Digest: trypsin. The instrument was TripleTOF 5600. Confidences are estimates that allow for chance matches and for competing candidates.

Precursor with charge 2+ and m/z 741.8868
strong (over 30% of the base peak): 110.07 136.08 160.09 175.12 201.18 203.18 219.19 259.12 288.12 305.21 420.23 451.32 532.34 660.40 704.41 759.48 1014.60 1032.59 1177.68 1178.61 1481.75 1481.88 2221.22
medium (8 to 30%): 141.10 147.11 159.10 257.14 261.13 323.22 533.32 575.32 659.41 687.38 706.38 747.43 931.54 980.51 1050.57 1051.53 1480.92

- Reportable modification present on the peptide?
  Yes. Present: an iTRAQ 8-plex tag on the N-terminus.

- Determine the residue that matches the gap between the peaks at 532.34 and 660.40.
  Gap 128.06: glutamine (Q), residue mass 128.06.

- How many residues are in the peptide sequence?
  It contains 11 residues.

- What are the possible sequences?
  [+304.2054]-NLQVTATYPDG (high, 99%)

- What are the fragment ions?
  136.08 imm Y; 288.12 y3; 305.21 cleaved tag; 532.34 b2; 660.40 b3; 759.48 b4; 931.54 b6; 1014.60 b7-18; 1032.59 b7

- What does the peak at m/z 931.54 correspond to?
  The signal at m/z 931.54 is annotated b6: the first 6 residues (NLQVTA), charge 1+.

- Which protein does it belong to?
  Legume lectin domain-containing protein (Ahy_A09g041438, A0A445BCR7), residues 211 to 221; it is shared, with other genes numbering 1.

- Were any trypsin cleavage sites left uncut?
  Zero.